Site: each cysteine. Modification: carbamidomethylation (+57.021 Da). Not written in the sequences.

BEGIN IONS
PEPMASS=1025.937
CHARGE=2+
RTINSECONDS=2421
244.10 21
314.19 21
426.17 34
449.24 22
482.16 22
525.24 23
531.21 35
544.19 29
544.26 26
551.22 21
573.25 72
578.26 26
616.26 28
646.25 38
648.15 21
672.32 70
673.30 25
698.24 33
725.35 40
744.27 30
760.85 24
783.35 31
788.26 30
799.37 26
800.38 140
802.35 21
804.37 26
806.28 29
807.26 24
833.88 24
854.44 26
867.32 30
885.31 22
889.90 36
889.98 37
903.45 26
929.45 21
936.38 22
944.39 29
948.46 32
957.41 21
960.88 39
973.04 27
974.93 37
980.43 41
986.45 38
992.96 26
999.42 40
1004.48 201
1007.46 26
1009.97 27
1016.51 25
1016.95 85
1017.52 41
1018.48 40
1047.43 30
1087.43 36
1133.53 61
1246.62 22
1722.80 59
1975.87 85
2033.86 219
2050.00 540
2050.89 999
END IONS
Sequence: EAENSDCLQGFQVCHSLG (very likely)
Modifications: only the fixed ones
Theoretical neutral mass: 2049.8520 Da
Explained intensity: 50%
Observed mass: 2049.859 Da
Cleavage: one end was not made by the enzyme
Residues the ladder does not order: E1-N4, L8-Q9, G10-F11, C14-L17
Annotated peaks: 2050.89 prec, 1004.48 y9, 800.38 y7, 1016.95 prec-H2O++, 1975.87 b17, 573.25 y5, 672.32 y6, 646.25 b6, 986.45 y9-H2O, 1087.43 b10-NH3, 531.21 b5, 426.17 b4-H2O, 783.35 y7-NH3, 1047.43 b9, 788.26 b7-H2O, 806.28 b7, 804.37 y14++, 760.85 y13++, 929.45 y8-H2O

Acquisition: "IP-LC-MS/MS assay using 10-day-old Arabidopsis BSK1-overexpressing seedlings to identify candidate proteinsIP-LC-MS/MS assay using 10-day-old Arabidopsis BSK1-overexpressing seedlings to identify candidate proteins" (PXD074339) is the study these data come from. Sample species: Arabidopsis thaliana. Recorded for this sample: material: seedlings; time: 10 days; extract: anti-GFP immunoprecipitation. Digestion of the proteins employed trypsin. The mass spectrometer used was timsTOF Pro, with CID as the fragmentation method.